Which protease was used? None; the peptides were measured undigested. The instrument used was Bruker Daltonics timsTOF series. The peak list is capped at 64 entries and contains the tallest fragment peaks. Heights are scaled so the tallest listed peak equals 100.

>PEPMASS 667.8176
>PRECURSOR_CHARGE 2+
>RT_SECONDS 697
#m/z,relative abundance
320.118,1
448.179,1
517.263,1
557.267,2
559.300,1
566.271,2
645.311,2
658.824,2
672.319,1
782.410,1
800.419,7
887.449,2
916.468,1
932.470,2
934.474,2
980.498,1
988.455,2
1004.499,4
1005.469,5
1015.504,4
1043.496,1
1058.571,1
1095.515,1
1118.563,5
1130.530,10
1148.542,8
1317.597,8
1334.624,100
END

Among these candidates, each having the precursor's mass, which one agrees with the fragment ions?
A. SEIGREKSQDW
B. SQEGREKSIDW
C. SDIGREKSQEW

It's A: SEIGREKSQDW.

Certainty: firm
Assignments: 320.118 y2; 448.179 y3; 1005.469 y8; 1118.563 y9; 672.319 b6; 800.419 b7; 887.449 b8; 1015.504 b9; 1130.530 b10; 782.410 b7-H2O; 1334.624 precursor